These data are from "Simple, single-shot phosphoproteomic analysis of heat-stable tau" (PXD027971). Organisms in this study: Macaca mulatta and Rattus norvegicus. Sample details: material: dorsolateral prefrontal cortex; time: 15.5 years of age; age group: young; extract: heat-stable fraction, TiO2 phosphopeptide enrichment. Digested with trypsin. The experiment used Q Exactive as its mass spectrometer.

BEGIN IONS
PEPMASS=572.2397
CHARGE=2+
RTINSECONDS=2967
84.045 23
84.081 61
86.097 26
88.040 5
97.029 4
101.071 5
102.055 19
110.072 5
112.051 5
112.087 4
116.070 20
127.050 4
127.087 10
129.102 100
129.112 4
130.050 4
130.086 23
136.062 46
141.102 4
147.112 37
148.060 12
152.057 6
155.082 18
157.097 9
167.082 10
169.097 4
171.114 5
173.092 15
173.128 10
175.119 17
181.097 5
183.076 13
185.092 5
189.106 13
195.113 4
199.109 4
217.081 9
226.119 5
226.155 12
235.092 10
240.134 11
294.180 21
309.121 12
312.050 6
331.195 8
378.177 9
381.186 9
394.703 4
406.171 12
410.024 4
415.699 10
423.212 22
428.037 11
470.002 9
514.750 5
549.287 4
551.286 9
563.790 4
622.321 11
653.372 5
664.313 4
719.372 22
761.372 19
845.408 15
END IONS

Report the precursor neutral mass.
Applying (m/z − 1.00728) × 2 yields 1142.465 Da.

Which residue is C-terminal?
Lysine [K].

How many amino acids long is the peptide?
Residues: 10.

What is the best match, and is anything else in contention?
* EAGS(+79.97)PAQEFK (prob. 99%)

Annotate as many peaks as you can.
{"84.045": "immonium E-H2O", "84.081": "immonium K-NH3", "101.071": "immonium Q", "102.055": "a1", "129.102": "y1-H2O", "130.086": "y1-NH3", "147.112": "y1", "173.092": "a2", "183.076": "b2-H2O", "294.180": "y2", "394.703": "y7-H3PO4 2+", "423.212": "y8-H3PO4 2+", "551.286": "y4", "622.321": "y5", "719.372": "y6", "845.408": "y8-H3PO4"}

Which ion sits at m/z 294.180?
At m/z 294.180 the ion is y2, which denotes the last 2 residues (FK), charge 1+.

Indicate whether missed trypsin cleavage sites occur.
None were missed.